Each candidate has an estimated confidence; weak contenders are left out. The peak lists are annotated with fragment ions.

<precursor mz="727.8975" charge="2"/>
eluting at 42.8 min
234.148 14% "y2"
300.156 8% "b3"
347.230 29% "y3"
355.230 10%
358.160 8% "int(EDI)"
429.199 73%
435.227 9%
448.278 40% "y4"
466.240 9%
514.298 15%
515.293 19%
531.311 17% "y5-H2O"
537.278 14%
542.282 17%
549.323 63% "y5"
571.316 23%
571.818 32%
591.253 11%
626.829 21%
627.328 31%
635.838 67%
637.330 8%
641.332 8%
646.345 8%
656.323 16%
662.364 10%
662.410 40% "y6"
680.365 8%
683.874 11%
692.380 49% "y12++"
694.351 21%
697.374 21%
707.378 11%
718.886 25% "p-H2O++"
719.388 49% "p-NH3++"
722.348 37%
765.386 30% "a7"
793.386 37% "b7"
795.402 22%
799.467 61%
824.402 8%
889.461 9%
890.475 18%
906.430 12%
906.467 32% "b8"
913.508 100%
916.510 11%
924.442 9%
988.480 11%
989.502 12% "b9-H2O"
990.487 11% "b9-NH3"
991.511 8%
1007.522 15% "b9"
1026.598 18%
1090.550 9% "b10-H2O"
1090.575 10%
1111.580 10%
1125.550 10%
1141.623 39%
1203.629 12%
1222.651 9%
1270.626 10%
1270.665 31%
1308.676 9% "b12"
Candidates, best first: {"AVEDIHQLTTISK": "90%", "AVEDIQHLTTISK": "5%"}
Error: +1.9 ppm; Backbone bonds with an ion: 8 of 12; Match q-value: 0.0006

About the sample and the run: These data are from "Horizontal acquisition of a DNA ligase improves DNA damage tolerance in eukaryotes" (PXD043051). Organism: Adineta vaga. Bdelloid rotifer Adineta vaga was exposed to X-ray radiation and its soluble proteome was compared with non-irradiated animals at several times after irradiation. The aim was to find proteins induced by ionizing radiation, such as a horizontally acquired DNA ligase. Experimental condition: material: whole animal soluble protein extract. Digestion was done with trypsin. Spectra were acquired on timsTOF Pro.